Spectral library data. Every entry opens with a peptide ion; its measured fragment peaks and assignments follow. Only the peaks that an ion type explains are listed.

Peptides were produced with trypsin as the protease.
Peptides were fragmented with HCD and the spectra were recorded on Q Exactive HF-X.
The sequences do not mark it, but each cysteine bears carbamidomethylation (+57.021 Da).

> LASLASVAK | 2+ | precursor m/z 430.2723
```text
129.104 [0.167] <y(1)-H2O>
130.088 [0.059] <y(1)-NH3>
147.115 [0.128] <y(1)>
157.136 [1.000] <a(2)>
159.079 [0.053] <int AS>
185.131 [0.574] <b(2)>
200.142 [0.109] <y(2)-H2O>
201.126 [0.160] <y(2)-NH3>
218.153 [0.220] <y(2)>
240.138 [0.060] <int ASV-H2O>
254.154 [0.162] <b(3)-H2O>
258.148 [0.050] <int ASV>
272.164 [0.204] <b(3)>
317.223 [0.117] <y(3)>
329.184 [0.046] <int ASVA>
343.200 [0.044] <int ASLA>
359.197 [0.082] <int SLAS>
364.724 [0.044] <y(8)-H2O²⁺>
371.237 [0.019] <int LASV>
404.256 [0.215] <y(4)>
421.265 [0.023] <p-H2O²⁺>
457.281 [0.024] <y(5)-H2O>
458.269 [0.041] <y(5)-NH3>
475.294 [0.436] <y(5)>
588.380 [0.153] <y(6)>
657.404 [0.044] <y(7)-H2O>
675.413 [0.971] <y(7)>
728.439 [0.123] <y(8)-H2O>
746.451 [0.461] <y(8)>
```
Confidence: 99%